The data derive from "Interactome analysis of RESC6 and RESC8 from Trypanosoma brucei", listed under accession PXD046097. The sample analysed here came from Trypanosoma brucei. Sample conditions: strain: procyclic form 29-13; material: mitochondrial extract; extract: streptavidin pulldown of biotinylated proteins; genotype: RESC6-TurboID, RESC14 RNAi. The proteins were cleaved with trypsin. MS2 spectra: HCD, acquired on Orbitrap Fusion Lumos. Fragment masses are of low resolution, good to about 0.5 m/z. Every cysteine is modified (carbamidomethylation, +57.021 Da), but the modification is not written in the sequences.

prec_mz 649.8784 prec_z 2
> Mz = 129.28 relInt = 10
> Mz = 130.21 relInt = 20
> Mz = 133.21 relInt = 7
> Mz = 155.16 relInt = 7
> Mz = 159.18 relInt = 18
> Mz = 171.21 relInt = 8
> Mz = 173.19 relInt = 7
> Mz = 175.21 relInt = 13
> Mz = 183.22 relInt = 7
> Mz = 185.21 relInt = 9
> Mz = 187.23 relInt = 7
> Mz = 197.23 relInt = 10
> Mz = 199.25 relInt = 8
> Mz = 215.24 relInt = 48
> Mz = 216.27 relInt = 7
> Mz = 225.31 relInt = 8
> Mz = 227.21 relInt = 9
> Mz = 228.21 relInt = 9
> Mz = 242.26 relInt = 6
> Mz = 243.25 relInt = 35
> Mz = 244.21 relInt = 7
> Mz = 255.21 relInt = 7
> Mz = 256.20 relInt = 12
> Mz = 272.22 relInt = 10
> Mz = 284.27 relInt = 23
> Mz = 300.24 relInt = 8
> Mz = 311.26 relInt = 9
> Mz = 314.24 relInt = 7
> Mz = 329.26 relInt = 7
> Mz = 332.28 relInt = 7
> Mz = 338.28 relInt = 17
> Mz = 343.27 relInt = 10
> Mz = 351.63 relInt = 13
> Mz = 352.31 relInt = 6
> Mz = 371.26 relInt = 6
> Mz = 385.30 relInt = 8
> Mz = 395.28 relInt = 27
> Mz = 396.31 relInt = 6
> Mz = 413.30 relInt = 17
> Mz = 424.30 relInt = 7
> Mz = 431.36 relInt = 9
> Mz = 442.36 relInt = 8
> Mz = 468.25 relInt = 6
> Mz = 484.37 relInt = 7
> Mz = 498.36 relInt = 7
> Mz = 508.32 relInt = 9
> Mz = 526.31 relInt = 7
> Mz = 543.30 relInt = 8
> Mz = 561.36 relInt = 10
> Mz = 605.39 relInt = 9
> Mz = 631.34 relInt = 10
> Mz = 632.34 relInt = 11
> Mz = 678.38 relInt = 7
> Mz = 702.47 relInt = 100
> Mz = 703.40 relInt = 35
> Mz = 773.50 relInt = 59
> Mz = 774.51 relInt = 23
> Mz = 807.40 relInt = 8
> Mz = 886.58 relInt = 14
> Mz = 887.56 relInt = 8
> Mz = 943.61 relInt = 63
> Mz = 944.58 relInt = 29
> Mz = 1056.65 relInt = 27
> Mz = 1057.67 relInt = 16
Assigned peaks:
  175.21 y1
  215.24 a2
  225.31 b2-H2O
  243.25 b2
  255.21 y2-NH3
  272.22 y2
  338.28 b3-H2O
  343.27 y3
  385.30 a4
  395.28 b4-H2O
  413.30 b4
  424.30 y4-H2O
  442.36 y4
  498.36 a5
  508.32 b5-H2O
  526.31 b5
  605.39 y5
  702.47 y6
  703.40 y6 13C
  773.50 y7
  774.51 y7 13C
  886.58 y8
  887.56 y8 13C
  943.61 y9
  944.58 y9 13C
  1056.65 y10
  1057.67 y10 13C
Top hit: ELLGLAPYVAPR
Probability: 0.99
Mods: none | Theoretical neutral mass: 1297.7394 Da | Bond coverage: 10 of 11 | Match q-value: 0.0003 | Protein: Uncharacterized protein (Tb09.160.4580, Q38EV0) | Protein positions: 124-135 | Order not fixed by the main ion series: E1-L2